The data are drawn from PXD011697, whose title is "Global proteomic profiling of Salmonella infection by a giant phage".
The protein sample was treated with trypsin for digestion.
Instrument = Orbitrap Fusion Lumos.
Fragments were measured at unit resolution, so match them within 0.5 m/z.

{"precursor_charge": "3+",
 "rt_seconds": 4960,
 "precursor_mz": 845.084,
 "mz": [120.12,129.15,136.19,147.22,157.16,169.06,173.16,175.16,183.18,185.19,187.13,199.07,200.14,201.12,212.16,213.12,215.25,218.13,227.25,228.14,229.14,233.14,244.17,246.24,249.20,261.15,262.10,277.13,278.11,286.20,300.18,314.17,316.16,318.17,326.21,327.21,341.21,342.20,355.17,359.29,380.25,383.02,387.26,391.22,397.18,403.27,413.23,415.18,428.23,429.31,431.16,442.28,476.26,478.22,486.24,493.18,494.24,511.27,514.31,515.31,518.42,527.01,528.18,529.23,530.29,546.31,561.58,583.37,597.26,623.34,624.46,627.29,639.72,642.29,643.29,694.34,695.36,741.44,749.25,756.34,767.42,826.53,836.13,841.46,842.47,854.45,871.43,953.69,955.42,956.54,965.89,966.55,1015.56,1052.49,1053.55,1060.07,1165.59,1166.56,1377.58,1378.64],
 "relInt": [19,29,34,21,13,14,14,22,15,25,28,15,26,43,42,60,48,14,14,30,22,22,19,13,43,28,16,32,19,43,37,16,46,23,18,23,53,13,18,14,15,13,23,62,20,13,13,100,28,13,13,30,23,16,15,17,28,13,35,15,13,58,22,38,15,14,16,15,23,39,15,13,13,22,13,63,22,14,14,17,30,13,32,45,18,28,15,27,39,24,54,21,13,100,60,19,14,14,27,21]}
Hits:
1. VDAEVISPDKTPDLPN(deam)FAETFAR (prob. 0.40)
Precursor neutral mass: 2532.230 Da
Interpreted peaks: 175.16 = y1, 246.24 = y2, 494.24 = y4, 623.34 = y5, 694.34 = y6, 841.46 = y7, 1053.55 = y9, 1166.56 = y10, 1060.07 = y19(2+), 215.25 = b2, 286.20 = b3, 415.18 = b4, 514.31 = b5, 157.16 = y1-H2O, 228.14 = y2-H2O, 476.26 = y4-H2O, 397.18 = b4-H2O, 187.13 = a2, 387.26 = a4, 627.29 = b6 or b12(2+), 120.12 = imm F, 515.31 = b5 isotope, 624.46 = y5 isotope, 695.36 = y6 isotope, 842.47 = y7 isotope